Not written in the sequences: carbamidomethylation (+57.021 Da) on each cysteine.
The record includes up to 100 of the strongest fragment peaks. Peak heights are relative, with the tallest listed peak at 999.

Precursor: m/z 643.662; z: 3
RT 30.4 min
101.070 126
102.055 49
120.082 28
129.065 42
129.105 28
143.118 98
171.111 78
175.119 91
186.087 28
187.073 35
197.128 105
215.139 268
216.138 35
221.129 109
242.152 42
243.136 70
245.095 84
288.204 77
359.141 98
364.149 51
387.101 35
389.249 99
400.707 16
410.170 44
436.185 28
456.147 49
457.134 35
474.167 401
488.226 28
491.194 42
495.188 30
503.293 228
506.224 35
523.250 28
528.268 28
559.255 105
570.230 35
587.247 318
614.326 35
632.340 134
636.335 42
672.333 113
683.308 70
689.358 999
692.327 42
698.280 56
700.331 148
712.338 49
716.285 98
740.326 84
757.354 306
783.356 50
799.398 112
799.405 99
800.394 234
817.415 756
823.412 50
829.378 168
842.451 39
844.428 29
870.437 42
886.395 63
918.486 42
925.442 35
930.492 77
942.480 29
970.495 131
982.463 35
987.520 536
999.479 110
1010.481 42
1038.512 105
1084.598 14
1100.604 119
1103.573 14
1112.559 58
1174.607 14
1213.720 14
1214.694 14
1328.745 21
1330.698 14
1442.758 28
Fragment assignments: immonium Q at 101.07; a1 at 102.06; int. IG-CO at 143.12; int. IG at 171.11; y1 at 175.12; int. QG at 186.09; int. GE at 187.07; a2 at 215.14; b2 at 243.14; int. PM[Oxidation] at 245.10; y2 at 288.20; y3 at 389.25; int. PM[Oxidation]ND at 474.17; y4 at 503.29; int. PM[Oxidation]NDL at 587.25; y5-H2O at 614.33; y5 at 632.34; y6-NH3 at 672.33; y6 at 689.36; b6-H2O at 698.28; int. PM[Oxidation]NDLI at 700.33; b6 at 716.29; y7-H2O at 799.41; y7-NH3 at 800.39; y7 at 817.42; b7 at 829.38; b8-NH3 at 925.44; y8 at 930.49; y9-NH3 at 970.50; b9-NH3 at 982.46; y9 at 987.52; b9 at 999.48; y10 at 1100.60; b10 at 1112.56; y13 at 1442.76
Rank 1: EIPM[Oxidation]NDLIGLQGENTLR
Posterior probability: 99%
Modified residues: oxidation on M4 | Calculated monoisotopic mass: 1927.9673 Da | From protein: Alpha-dioxygenase 1 (LOC101490863, A0A1S2XH76) | Residues: 420-436 | Residues whose order the peaks leave open: E1-I2, P3-M4, N5-D6

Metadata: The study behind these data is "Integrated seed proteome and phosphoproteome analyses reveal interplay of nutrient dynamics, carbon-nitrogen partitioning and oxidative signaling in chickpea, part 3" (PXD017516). Taxonomy: Cicer arietinum. Phenol extraction with methanolic ammonium acetate precipitation, TFE-based in-solution trypsin digestion, TiO2 phosphopeptide enrichment; LC-MS/MS on TripleTOF 6600. Sample details: material: seed; extract: TiO2 phosphopeptide enrichment. Proteolysis: trypsin. The peptides were measured on TripleTOF 6600.